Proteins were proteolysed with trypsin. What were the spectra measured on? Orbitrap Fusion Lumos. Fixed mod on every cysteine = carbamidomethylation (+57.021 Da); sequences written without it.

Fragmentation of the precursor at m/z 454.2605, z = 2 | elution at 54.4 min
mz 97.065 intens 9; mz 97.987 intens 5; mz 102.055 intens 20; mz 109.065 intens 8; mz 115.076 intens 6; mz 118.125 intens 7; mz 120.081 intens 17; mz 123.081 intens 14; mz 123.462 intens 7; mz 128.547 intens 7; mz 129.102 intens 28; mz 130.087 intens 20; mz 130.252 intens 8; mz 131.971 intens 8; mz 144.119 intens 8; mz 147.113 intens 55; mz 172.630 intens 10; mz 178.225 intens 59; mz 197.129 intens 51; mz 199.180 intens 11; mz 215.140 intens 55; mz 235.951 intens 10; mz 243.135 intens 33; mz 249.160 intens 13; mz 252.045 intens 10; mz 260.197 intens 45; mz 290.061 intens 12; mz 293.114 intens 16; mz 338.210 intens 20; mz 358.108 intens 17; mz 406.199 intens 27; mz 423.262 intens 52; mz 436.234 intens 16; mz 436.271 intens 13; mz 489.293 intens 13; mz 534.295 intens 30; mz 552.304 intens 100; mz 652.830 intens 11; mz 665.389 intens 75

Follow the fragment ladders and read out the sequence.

Taking the precursor at m/z 454.2605 with its charge of 2+, we get a neutral mass of 906.506 Da.

y series | from C-terminus | start H2O + H+ (19.018):
y1 147.113: +128.095 = K
y2 260.197: +113.084 = L/I
y3 423.262: +163.065 = Y
y4 552.304: +129.042 = E
y5 665.389: +113.085 = L/I
Gap between the last y ion and the whole peptide (MH+): 242.12 = a gap that fits E + L/I, or K + N (order open)

What the steps support is [242.12 Da]LEYLK; they leave the rest open. Read L as L or I.

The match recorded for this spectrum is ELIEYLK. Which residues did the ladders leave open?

242.12: EL, 242.127 by calculation
The whole peptide comes to 906.506 Da, against 906.506 measured.

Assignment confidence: 0.95
Identified fragments: 552.304 (y4+), 665.389 (y5+), 147.113 (y1+), 215.140 (a2+), 423.262 (y3+), 260.197 (y2+), 243.135 (b2+), 534.295 (y4-H2O+), 129.102 (y1-H2O+), 406.199 (internal-IEY), 130.087 (y1-NH3+), 338.210 (b3-H2O+), 102.055 (a1+), 293.114 (internal-EY)